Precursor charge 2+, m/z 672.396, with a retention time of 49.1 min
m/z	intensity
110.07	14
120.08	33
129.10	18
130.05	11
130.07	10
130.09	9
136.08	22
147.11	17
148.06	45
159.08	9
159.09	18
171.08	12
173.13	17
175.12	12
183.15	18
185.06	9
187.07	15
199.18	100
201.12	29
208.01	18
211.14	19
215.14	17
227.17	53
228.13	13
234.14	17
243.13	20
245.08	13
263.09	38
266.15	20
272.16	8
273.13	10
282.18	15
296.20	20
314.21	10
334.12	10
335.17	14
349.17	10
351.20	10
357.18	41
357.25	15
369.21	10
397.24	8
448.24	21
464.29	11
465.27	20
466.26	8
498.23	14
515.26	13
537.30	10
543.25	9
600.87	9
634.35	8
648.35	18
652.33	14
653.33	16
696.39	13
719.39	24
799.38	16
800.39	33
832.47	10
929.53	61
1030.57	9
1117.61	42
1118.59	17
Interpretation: ILSTPIASIVDSK, probability 99%
Modifications: none
Molecular formula: C60H106N14O20
Theoretical neutral mass: 1342.7708 Da
Matched intensity: 41%
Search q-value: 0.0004
Order taken from the database: S8-I9
Fragment annotation:
110.07	14	unassigned
120.08	33	unassigned
129.10	18	y1-H2O
130.05	11	unassigned
130.07	10	unassigned
130.09	9	y1-NH3
136.08	22	unassigned
147.11	17	y1
148.06	45	unassigned
159.08	9	unassigned
159.09	18	unassigned
171.08	12	unassigned
173.13	17	unassigned
175.12	12	unassigned
183.15	18	unassigned
185.06	9	unassigned
187.07	15	unassigned
199.18	100	a2
201.12	29	unassigned
208.01	18	unassigned
211.14	19	unassigned
215.14	17	unassigned
227.17	53	b2
228.13	13	unassigned
234.14	17	y2
243.13	20	unassigned
245.08	13	unassigned
263.09	38	unassigned
266.15	20	unassigned
272.16	8	internal IAS
273.13	10	unassigned
282.18	15	internal PIA
296.20	20	b3-H2O
314.21	10	b3
334.12	10	unassigned
335.17	14	unassigned
349.17	10	y3
351.20	10	unassigned
357.18	41	unassigned
357.25	15	unassigned
369.21	10	internal PIAS
397.24	8	b4-H2O
448.24	21	y4
464.29	11	unassigned
465.27	20	y9^2
466.26	8	unassigned
498.23	14	unassigned
515.26	13	unassigned
537.30	10	unassigned
543.25	9	unassigned
600.87	9	unassigned
634.35	8	unassigned
648.35	18	y6
652.33	14	unassigned
653.33	16	unassigned
696.39	13	unassigned
719.39	24	y7
799.38	16	unassigned
800.39	33	unassigned
832.47	10	y8
929.53	61	y9
1030.57	9	y10
1117.61	42	y11
1118.59	17	unassigned

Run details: Proteolysis: trypsin. Instrument: Q Exactive; fragmentation: HCD.